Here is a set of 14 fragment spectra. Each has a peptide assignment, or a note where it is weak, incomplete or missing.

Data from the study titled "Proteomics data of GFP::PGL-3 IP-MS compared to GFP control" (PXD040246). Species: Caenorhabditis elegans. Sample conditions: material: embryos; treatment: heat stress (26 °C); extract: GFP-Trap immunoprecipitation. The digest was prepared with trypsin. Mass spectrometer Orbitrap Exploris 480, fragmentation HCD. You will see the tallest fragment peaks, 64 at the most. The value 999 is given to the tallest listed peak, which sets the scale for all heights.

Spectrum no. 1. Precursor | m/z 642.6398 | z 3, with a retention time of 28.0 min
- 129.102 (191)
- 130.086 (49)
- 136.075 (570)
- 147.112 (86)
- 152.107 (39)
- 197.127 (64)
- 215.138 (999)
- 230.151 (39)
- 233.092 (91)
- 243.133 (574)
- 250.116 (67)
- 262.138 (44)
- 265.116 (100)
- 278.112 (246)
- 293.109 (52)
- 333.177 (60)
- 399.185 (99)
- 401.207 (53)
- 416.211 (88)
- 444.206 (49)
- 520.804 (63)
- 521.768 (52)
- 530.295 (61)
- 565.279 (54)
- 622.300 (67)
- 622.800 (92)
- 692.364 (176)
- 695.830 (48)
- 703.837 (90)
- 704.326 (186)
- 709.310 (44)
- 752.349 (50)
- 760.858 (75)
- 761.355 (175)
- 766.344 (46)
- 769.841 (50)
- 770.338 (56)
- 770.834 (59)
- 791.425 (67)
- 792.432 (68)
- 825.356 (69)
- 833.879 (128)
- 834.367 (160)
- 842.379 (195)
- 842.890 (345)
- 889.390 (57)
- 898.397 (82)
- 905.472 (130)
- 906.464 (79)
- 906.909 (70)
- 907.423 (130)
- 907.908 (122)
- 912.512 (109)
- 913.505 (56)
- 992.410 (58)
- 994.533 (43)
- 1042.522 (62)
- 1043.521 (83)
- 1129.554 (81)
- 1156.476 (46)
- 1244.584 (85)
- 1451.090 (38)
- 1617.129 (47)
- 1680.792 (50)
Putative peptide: not identified

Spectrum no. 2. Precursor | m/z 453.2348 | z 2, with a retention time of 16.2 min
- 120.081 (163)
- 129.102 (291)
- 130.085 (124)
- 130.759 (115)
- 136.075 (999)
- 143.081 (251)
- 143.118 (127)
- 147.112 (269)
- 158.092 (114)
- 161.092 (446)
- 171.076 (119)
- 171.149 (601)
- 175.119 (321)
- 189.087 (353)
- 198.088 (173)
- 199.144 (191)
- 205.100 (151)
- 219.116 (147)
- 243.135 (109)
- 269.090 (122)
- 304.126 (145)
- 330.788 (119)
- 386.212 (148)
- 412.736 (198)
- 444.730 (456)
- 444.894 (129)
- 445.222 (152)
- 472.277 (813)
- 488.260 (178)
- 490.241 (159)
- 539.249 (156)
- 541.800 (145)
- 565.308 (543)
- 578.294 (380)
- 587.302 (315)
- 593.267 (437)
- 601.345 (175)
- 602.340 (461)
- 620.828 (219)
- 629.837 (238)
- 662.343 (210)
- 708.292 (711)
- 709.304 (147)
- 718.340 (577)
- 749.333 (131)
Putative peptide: no reliable match

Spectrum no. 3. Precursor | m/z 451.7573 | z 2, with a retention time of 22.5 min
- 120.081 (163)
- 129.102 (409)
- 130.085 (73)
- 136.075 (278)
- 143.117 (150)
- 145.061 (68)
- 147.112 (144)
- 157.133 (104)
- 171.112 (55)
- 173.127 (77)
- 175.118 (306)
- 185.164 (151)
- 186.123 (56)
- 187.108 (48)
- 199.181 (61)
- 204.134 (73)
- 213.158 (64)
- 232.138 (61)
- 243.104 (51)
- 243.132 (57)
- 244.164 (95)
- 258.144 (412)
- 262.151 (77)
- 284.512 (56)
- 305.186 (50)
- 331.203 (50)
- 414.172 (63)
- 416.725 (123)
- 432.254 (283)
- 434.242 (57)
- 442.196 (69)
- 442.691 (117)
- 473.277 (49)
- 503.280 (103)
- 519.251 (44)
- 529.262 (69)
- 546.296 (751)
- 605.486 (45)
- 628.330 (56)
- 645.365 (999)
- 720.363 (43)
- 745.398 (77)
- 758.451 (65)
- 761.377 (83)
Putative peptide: SGIVNGISR
Chance of being right: 0.95
Peaks accounted for:
- 120.081 (163) = unknown
- 129.102 (409) = unknown
- 130.085 (73) = unknown
- 136.075 (278) = unknown
- 143.117 (150) = internal-GI-CO
- 145.061 (68) = b2
- 147.112 (144) = unknown
- 157.133 (104) = unknown
- 171.112 (55) = internal-GI
- 173.127 (77) = unknown
- 175.118 (306) = y1
- 185.164 (151) = internal-IV-CO
- 186.123 (56) = unknown
- 187.108 (48) = unknown
- 199.181 (61) = unknown
- 204.134 (73) = unknown
- 213.158 (64) = internal-IV
- 232.138 (61) = unknown
- 243.104 (51) = unknown
- 243.132 (57) = unknown
- 244.164 (95) = unknown
- 258.144 (412) = b3
- 262.151 (77) = y2
- 284.512 (56) = unknown
- 305.186 (50) = unknown
- 331.203 (50) = unknown
- 414.172 (63) = unknown
- 416.725 (123) = unknown
- 432.254 (283) = y4
- 434.242 (57) = unknown
- 442.196 (69) = unknown
- 442.691 (117) = unknown
- 473.277 (49) = unknown
- 503.280 (103) = unknown
- 519.251 (44) = unknown
- 529.262 (69) = unknown
- 546.296 (751) = y5
- 605.486 (45) = unknown
- 628.330 (56) = y6-NH3
- 645.365 (999) = y6
- 720.363 (43) = unknown
- 745.398 (77) = unknown
- 758.451 (65) = y7
- 761.377 (83) = unknown

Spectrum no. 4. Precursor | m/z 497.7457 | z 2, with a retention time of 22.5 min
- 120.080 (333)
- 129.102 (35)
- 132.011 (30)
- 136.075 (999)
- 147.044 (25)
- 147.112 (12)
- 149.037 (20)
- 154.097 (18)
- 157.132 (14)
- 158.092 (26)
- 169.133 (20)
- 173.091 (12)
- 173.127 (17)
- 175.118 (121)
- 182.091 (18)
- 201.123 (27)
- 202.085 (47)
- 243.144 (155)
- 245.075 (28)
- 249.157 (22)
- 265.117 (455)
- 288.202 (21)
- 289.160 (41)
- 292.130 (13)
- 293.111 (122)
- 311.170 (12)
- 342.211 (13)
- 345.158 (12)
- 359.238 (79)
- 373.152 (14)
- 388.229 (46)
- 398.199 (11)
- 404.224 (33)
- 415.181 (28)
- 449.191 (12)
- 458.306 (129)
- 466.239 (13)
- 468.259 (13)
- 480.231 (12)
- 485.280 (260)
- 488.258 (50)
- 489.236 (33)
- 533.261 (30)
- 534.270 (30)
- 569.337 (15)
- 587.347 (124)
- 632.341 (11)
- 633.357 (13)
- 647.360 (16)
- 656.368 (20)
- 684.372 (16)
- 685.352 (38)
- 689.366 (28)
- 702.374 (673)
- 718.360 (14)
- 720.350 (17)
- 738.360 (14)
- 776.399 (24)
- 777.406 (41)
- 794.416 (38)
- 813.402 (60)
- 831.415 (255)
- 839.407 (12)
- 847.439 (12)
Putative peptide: not identified

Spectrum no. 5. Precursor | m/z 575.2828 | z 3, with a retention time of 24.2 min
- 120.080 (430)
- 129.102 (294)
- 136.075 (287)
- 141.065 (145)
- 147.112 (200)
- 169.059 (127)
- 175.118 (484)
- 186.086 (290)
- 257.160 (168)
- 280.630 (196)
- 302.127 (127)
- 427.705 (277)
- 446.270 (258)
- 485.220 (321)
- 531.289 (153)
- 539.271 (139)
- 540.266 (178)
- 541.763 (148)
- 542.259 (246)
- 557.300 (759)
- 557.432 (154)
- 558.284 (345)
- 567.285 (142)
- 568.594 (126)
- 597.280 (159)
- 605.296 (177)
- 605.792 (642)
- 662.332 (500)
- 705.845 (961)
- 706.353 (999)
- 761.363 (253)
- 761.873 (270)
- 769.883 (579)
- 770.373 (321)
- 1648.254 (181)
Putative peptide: ANQSLQIDADRYSSR
Chance of being right: 0.99
Peaks accounted for:
- 120.080 (430) = unknown
- 129.102 (294) = unknown
- 136.075 (287) = imm(Y)
- 141.065 (145) = unknown
- 147.112 (200) = unknown
- 169.059 (127) = b2-NH3
- 175.118 (484) = y1
- 186.086 (290) = b2
- 257.160 (168) = unknown
- 280.630 (196) = unknown
- 302.127 (127) = unknown
- 427.705 (277) = y7++
- 446.270 (258) = unknown
- 485.220 (321) = y8++
- 531.289 (153) = unknown
- 539.271 (139) = unknown
- 540.266 (178) = unknown
- 541.763 (148) = y9++
- 542.259 (246) = unknown
- 557.300 (759) = unknown
- 557.432 (154) = unknown
- 558.284 (345) = unknown
- 567.285 (142) = unknown
- 568.594 (126) = unknown
- 597.280 (159) = y10-NH3++
- 605.296 (177) = unknown
- 605.792 (642) = y10++
- 662.332 (500) = y11++
- 705.845 (961) = y12++
- 706.353 (999) = y12++ isotope
- 761.363 (253) = y13-NH3++
- 761.873 (270) = unknown
- 769.883 (579) = y13++
- 770.373 (321) = unknown
- 1648.254 (181) = unknown

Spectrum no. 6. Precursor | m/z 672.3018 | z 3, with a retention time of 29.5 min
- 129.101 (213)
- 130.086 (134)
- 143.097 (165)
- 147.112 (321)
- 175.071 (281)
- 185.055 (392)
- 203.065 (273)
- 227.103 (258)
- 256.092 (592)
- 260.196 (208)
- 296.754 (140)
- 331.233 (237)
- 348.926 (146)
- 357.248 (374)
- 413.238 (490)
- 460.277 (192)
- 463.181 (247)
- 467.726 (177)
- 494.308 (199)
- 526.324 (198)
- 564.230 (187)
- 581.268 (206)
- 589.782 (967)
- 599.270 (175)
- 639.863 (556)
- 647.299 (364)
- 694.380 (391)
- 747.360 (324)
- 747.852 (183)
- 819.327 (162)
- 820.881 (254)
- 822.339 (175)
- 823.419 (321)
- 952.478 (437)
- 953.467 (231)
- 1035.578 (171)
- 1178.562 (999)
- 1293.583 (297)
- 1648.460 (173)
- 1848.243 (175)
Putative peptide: no peptide assigned

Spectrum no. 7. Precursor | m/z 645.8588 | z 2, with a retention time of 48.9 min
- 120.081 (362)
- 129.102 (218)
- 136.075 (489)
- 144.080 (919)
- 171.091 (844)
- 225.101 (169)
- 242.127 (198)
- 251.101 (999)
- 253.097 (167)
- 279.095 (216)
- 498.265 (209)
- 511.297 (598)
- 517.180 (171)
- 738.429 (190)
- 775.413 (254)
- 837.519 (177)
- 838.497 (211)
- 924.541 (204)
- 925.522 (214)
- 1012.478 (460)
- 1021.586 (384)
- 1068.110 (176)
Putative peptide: unidentified

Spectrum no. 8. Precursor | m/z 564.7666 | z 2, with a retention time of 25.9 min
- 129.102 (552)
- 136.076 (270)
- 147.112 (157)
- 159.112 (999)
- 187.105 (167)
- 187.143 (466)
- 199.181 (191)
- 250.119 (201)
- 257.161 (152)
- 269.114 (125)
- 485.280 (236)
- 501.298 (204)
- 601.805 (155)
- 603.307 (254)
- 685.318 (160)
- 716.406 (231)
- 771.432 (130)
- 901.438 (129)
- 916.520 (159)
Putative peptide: not identified

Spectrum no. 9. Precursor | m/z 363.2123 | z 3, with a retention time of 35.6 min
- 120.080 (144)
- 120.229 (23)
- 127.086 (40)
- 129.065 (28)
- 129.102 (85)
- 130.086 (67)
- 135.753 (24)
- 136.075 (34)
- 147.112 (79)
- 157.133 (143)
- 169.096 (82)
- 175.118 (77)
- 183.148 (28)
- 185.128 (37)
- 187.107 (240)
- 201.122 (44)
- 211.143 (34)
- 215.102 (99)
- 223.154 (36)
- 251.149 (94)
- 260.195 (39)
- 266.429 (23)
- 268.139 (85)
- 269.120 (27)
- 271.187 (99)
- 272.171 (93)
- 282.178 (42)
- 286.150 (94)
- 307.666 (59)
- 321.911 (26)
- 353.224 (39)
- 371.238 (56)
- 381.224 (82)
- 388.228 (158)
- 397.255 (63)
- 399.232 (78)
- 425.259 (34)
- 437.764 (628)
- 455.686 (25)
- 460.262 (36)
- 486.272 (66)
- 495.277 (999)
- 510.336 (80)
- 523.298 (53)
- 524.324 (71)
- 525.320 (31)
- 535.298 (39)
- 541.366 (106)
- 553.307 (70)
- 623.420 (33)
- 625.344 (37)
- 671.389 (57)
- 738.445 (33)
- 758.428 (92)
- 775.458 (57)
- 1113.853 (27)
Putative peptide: no peptide assigned

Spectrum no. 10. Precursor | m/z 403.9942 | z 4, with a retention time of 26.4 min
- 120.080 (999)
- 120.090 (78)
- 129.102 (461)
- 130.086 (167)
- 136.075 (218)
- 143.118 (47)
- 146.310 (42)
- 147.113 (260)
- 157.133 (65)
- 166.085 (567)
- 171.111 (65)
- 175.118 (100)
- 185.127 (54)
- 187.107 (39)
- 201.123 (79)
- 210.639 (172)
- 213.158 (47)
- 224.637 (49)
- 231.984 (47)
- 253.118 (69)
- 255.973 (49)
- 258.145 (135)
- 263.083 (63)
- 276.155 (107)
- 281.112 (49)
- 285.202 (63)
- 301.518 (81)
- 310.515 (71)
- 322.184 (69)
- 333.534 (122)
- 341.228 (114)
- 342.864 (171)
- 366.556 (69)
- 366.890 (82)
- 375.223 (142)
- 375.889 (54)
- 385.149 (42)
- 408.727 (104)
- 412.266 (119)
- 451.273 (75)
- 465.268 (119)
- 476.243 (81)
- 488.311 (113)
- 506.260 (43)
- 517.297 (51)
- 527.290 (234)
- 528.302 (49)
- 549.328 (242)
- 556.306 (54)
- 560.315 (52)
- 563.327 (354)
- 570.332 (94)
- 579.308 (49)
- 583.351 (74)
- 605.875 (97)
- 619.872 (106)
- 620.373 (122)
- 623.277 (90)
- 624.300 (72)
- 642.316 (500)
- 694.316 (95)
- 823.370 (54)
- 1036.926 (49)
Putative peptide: unassigned

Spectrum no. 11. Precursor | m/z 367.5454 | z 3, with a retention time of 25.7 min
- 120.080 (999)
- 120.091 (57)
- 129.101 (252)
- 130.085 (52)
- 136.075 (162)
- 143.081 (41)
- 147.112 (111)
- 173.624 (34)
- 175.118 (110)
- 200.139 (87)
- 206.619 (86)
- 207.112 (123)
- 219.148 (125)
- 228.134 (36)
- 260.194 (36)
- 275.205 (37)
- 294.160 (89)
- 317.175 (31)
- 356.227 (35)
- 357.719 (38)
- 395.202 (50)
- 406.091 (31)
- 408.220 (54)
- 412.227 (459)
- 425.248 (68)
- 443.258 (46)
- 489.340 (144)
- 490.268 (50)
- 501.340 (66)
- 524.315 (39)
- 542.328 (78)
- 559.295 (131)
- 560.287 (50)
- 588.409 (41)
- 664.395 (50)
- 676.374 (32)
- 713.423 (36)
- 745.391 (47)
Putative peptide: unknown

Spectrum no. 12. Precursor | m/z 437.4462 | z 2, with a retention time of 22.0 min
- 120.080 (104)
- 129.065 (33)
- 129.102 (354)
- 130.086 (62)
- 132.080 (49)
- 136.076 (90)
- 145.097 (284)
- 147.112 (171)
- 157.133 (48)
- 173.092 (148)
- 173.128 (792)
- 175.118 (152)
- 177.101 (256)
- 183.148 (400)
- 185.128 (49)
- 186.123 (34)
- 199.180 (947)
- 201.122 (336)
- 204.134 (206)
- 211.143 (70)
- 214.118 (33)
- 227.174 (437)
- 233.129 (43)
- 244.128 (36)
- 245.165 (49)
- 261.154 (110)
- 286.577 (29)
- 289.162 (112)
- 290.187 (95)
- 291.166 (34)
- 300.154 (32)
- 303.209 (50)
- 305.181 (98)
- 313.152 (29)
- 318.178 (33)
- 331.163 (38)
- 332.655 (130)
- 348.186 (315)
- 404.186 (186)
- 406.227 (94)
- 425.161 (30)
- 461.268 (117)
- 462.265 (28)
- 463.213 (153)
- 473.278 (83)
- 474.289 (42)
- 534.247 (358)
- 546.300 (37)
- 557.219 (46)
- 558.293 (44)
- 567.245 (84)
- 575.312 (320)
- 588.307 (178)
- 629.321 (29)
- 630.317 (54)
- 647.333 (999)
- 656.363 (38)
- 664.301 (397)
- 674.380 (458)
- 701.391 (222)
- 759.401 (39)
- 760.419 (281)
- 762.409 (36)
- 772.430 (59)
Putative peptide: unknown

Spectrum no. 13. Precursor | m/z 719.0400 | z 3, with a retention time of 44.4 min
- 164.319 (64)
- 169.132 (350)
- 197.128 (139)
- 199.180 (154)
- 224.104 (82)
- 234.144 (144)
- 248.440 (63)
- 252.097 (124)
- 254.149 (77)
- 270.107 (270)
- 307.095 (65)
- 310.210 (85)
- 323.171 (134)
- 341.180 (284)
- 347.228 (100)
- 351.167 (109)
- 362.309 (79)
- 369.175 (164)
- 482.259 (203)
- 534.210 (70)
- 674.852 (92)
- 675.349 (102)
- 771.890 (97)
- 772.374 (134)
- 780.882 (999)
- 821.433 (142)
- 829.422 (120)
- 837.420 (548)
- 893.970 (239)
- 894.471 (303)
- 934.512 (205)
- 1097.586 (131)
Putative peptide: unknown

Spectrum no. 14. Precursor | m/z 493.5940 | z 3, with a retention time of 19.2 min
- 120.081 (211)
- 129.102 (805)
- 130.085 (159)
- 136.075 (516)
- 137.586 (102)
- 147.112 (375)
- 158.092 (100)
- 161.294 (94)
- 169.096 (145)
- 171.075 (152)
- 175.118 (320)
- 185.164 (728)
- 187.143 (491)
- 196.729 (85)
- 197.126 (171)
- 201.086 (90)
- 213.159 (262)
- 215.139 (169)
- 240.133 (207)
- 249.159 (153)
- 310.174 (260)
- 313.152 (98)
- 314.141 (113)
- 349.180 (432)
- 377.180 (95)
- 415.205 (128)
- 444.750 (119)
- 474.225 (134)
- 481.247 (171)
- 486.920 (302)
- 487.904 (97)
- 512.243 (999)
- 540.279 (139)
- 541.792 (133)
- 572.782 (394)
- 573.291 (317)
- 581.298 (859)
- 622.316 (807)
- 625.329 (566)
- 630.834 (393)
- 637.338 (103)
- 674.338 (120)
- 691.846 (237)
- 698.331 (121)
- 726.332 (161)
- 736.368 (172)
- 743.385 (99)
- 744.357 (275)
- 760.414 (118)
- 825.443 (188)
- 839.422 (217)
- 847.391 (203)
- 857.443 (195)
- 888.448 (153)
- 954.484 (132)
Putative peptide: unidentified